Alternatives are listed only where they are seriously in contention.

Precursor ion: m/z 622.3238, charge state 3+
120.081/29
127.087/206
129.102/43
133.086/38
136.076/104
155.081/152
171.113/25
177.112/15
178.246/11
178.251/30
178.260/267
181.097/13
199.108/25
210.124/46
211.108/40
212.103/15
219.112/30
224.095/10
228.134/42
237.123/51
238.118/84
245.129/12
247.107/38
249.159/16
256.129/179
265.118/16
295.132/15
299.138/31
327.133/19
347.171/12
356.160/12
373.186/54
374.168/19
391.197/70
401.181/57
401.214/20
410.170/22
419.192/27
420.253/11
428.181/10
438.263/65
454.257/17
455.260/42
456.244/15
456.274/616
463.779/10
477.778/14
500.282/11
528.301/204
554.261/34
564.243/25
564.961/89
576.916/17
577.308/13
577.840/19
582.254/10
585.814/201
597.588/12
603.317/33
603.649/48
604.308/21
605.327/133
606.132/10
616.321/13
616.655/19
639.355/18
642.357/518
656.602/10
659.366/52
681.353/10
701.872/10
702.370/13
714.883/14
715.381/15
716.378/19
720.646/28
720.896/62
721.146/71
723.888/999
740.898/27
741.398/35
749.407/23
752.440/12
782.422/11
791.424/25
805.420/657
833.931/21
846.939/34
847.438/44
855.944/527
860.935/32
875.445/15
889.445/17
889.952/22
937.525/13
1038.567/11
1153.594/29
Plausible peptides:
1. GPTYYIDTNALRVPRE, 99%
Mods: none | Precursor mass error: +0.9 ppm | Share of listed intensity explained: 67% | Cleavages seen: 10 of 15 | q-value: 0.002 | Species: Homo sapiens | Residues the ladder does not order: N9-R12, P14-E16
Peak labels: y(3) 401.214, y(4) 500.282, y(8)++ 477.778, y(9)++ 528.301, y(10)++ 585.814, y(11)++ 642.357, y(12)++ 723.888, y(13)++ 805.420, y(14)++ 855.944, y(15)+++ 603.317, b(2) 155.081, b(3) 256.129, b(4) 419.192, b(5) 582.254, y(5)-NH3 639.355, y(6)-NH3 752.440, y(8)-NH3 937.525, y(9)-NH3 1038.567, y(10)-NH3 1153.594, y(12)-H2O++ 714.883, y(12)-NH3++ 715.381, y(14)-H2O++ 846.939, y(14)-NH3++ 847.438, b(3)-H2O 238.118, b(4)-H2O 401.181, b(5)-H2O 564.243, a(2) 127.087, a(3) 228.134, a(4) 391.197, a(5) 554.261, precursor-H2O+++ 616.321, internal-PT-CO 171.113, internal-PT-H2O 181.097, internal-PT 199.108, internal-TY-CO 237.123, internal-TY-H2O 247.107, internal-TY 265.118, internal-YY-CO 299.138, internal-YY 327.133, internal-TYY-H2O 410.170, internal-TYY 428.181, Y immonium 136.076, y(15)+++ iso1 603.649, precursor-H2O+++ iso1 616.655

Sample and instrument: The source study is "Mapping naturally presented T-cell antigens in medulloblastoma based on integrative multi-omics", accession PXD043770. Species of origin: Homo sapiens. Sample details: material: brain tumor tissue; clinical group: medulloblastoma; extract: HLA class II immunoprecipitation (Tü39 and L243). Sample preparation did not include digestion with a protease. MS/MS on Orbitrap Fusion Lumos, fragmentation by HCD.